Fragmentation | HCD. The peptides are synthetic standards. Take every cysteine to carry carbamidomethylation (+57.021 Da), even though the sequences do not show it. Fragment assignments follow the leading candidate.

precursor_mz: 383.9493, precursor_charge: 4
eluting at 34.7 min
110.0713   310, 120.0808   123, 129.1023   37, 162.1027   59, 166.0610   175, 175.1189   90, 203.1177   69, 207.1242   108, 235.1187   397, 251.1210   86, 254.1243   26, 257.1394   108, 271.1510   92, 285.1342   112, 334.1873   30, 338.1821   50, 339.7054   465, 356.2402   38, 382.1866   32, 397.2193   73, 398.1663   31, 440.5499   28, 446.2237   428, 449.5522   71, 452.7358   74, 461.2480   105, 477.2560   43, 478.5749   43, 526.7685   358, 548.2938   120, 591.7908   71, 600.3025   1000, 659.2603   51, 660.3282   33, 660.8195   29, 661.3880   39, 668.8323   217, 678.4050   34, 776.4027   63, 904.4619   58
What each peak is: 600.3025 is y9++; 339.7054 is y5++; 446.2237 is y10+++; 235.1187 is int(PH); 526.7685 is y8++; 110.0713 is imm H; 668.8323 is y10++; 120.0808 is imm F; 548.2938 is y4-NH3; 285.1342 is int(HF); 207.1242 is int(PH-CO); 257.1394 is int(HF-CO); 461.2480 is y7++; 175.1189 is y1; 452.7358 is y7-NH3++; 397.2193 is y6++; 591.7908 is y9-NH3++; 776.4027 is y6-NH3; 904.4619 is y7-NH3; 338.1821 is y2; 477.2560 is y3-NH3; 478.5749 is y11+++; 678.4050 is y5; 382.1866 is int(PHF); 334.1873 is b3
Interpretation: VPHFMQDLARYR (prob. 0.99)
Modified residues: none; Formula: C69H105N21O17S; Calculated monoisotopic mass: 1531.7718 Da; Mass error: -2.4 ppm; Order not shown by the fragments: L8-R10